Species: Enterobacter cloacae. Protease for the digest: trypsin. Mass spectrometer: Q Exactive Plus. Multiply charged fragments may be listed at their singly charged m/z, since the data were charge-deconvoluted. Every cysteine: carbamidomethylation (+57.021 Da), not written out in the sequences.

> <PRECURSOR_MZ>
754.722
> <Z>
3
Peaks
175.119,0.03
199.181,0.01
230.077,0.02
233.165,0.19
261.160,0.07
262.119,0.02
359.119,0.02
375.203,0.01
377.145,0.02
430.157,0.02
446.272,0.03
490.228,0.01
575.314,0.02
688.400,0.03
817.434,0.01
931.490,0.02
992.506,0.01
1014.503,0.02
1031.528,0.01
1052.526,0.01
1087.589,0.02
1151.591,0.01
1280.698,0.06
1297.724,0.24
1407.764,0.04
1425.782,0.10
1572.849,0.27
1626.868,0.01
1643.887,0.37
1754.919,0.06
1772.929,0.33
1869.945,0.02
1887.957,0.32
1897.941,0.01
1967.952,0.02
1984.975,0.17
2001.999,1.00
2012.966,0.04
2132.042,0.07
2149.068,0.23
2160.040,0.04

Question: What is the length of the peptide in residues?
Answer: 19 amino acid residues.

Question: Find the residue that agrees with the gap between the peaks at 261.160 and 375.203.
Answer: The interval measures 114.043 and matches asparagine (N), residue mass 114.043.

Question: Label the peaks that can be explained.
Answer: 175.119 = y1; 230.077 = internal ND; 233.165 = a2; 261.160 = b2; 262.119 = internal FN; 359.119 = internal NDE; 375.203 = b3; 377.145 = internal FND; 430.157 = internal NDEA; 446.272 = y4; 490.228 = b4; 575.314 = y5; 688.400 = y6; 817.434 = y7; 931.490 = y8; 992.506 = y17-H2O++; 1087.589 = y9; 1280.698 = y11-NH3; 1297.724 = y11; 1407.764 = y12-H2O; 1425.782 = y12; 1572.849 = y13; 1626.868 = y14-NH3; 1643.887 = y14; 1754.919 = y15-H2O; 1772.929 = y15; 1869.945 = y16-H2O; 1887.957 = y16; 1984.975 = y17-NH3; 2001.999 = y17; 2132.042 = y18-NH3; 2149.068 = y18

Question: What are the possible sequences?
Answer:
1. LFNDEAFQPLRNELETVAR, 0.99

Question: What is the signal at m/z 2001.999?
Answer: The peak at m/z 2001.999 is the ion y17, which here means the last 17 residues (NDEAFQPLRNELETVAR), charge 1+.

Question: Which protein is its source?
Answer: Oxidoreductase (TUM16652_02790, A0ABD0BJM4), residues 217 to 235; the same sequence is also encoded elsewhere (other genes: 1).

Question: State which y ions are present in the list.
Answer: y1, y4, y5, y6, y7, y8, y9, y11, y12, y13, y14, y15, y16, y17 and y18.